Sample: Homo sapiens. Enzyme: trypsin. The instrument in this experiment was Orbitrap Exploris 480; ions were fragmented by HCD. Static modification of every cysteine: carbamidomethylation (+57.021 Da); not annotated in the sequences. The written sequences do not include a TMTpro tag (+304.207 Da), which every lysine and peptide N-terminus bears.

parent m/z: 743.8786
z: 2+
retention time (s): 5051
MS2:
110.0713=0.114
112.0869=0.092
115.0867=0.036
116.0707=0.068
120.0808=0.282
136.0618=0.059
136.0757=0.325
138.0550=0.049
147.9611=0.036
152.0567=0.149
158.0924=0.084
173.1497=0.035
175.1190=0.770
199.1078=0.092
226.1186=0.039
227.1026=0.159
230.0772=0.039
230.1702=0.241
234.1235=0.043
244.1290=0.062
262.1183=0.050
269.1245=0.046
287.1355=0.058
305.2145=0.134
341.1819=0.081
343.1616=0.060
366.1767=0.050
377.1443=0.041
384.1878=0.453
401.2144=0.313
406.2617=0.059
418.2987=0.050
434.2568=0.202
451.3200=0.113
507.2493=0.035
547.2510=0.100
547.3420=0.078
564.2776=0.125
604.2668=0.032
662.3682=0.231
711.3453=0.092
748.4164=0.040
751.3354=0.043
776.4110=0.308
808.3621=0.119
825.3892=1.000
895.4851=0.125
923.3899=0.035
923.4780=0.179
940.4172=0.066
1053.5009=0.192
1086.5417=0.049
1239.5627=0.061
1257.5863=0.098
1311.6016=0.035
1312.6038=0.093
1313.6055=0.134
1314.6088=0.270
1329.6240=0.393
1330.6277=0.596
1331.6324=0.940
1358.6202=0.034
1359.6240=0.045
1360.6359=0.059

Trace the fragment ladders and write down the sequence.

The neutral mass is 1485.743 Da for the 2+ precursor at m/z 743.8786.

y-ion series, C-terminus onward, starting at 19.018 (water plus a proton):
y1 175.1190: +156.1012 = R
y3 401.2144: +226.0954 = maybe E + P; order not shown
y4 564.2776: +163.0632 = Y
y5 711.3453: +147.0677 = F
y6 825.3892: +114.0439 = N
y7 940.4172: +115.0280 = D
y8 1053.5009: +113.0837 = L/I
MH+ - last y ion: 433.25 = E with the terminal +304.21

For the b series, read from the N-terminus and start from a proton (1.007):
b1 434.2568: +433.2495 = E with the terminal +304.21
b2 547.3420: +113.0852 = L/I
b3 662.3682: +115.0262 = D
b4 776.4110: +114.0428 = N
b5 923.4780: +147.0670 = F
b6 1086.5417: +163.0637 = Y
What remains between the final b ion and the whole peptide (MH+, less water)? 382.20 = a gap of unknown composition

Partial sequence: ELDNFY<gap 226.0954>R. Leu and Ile weigh the same, so both are written L.

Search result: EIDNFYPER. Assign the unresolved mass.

The gap of 226.0954 is PE, calculated 226.095.
Calculated mass 1485.742 Da; observed 1485.743 Da.

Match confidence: secure, 99%
Matched peaks: {"y1+": 175.1190, "y3+": 401.2144, "y4+": 564.2776, "y5+": 711.3453, "y6+": 825.3892, "y7+": 940.4172, "y8+": 1053.5009, "b1+": 434.2568, "b2+": 547.3420, "b3+": 662.3682, "b4+": 776.4110, "b5+": 923.4780, "b6+": 1086.5417, "y1-NH3+": 158.0924, "y2-NH3+": 287.1355, "y3-NH3+": 384.1878, "y4-NH3+": 547.2510, "y6-NH3+": 808.3621, "y7-NH3+": 923.3899, "a1+": 406.2617, "a4+": 748.4164, "a5+": 895.4851, "int PE-CO": 199.1078, "int PE": 227.1026, "int DN": 230.0772, "int NF-CO": 234.1235, "int NF": 262.1183, "int IDN": 343.1616, "int DNF": 377.1443, "immonium R-NH3": 112.0869, "immonium F": 120.0808, "immonium Y": 136.0757, "cleaved tag": 305.2145}